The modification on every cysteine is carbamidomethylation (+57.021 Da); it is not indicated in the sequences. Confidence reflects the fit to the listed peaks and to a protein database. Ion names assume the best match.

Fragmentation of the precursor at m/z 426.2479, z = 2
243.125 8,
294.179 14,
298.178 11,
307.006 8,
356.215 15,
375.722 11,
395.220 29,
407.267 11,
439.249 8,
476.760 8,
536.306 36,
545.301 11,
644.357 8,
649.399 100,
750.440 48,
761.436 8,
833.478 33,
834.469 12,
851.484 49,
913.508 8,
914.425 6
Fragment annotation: {"y2 +FK": 294.18, "y3 +L": 407.27, "y4 +E": 536.31, "y5 +I": 649.40, "y6 +T": 750.44, "y6(2+)": 375.72, "b3-H2O": 298.18, "precursor": 851.48, "internal IEL": 356.22}
Proposed peptide: TTIELFK
Certainty: 99%
Alternatives: -
Monoisotopic mass: 850.4800 Da
Error: +1.4 ppm
Share of listed intensity explained: 67%
Bonds covered: 5 of 6
Precursor neutral mass: 850.481 Da
Order not fixed by the main ion series: F6-K7

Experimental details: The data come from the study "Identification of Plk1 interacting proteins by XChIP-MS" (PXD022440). This sample is of Xenopus laevis origin. Formaldehyde cross-linked nuclei, sonication, immunoprecipitation with anti-Plk1 or pre-immune serum on protein A Sepharose, short SDS-PAGE, in-gel trypsin digestion; nanoRSLC C18 75 cm, 180 min gradient, TripleTOF 4600, DDA top 20 CID. Sample details: material: chromatin immunoprecipitate from sperm nuclei replicated in egg extract; extract: formaldehyde cross-linked chromatin immunoprecipitation, in-gel tryptic digest. Digested with trypsin. The data come from TripleTOF 4600.